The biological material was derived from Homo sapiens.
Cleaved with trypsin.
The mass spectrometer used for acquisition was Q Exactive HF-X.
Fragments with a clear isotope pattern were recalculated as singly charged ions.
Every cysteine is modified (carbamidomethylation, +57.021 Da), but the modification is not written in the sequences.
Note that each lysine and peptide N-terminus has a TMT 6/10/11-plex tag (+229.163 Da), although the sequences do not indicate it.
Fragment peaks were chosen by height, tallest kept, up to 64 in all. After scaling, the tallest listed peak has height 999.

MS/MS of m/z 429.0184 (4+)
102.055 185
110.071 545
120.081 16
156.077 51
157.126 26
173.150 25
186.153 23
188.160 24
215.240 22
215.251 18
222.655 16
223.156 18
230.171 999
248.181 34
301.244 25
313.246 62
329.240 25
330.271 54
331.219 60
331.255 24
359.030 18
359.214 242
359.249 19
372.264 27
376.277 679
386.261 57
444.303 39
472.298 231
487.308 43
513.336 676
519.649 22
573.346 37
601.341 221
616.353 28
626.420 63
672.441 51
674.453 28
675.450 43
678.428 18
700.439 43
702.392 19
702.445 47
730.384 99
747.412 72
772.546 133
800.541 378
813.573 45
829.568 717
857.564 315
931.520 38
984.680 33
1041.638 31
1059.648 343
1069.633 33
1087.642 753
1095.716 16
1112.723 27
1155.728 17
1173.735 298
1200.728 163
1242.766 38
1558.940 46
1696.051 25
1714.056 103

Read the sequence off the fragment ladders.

The 4+ precursor at m/z 429.0184 corresponds to a neutral mass of 1712.044 Da.

For the y series, read from the C-terminus and start from water plus a proton (19.018):
y1 376.277: +357.259 = K(+229.16)
y2 513.336: +137.059 = H
y3 626.420: +113.084 = L/I
y5 1112.723: +486.303 = perhaps E + K(+229.16) (order unknown)
The whole peptide (MH+) lies 600.33 above the last y ion, matching a gap that this step does not resolve

Series: b; read from: N-terminus; start: a proton (1.007):
b1 359.214: +358.207 = E with the terminal +229.16
b2 472.298: +113.084 = L/I
b3 601.341: +129.043 = E
b4 730.384: +129.043 = E
b5 1087.642: +357.258 = K(+229.16)
b6 1200.728: +113.086 = L/I
Final b -> MH+ less water: 494.31 = perhaps H + K(+229.16) (order unknown)

The assignment is EIEEKLHK, and calculation gives its mass as 1712.044 Da. Telling L from I takes more than these masses.

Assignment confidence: secure, 99%
Fragment ions: 376.277 = y1, 513.336 = y2, 626.420 = y3, 1112.723 = y5, 359.214 = b1, 472.298 = b2, 601.341 = b3, 730.384 = b4, 1087.642 = b5, 1200.728 = b6, 359.249 = y1-NH3, 1069.633 = b5-H2O, 331.219 = a1, 444.303 = a2, 573.346 = a3, 702.392 = a4, 1059.648 = a5, 487.308 = EK internal, 616.353 = EEK internal, 102.055 = imm E, 110.071 = imm H, 230.171 = cleaved tag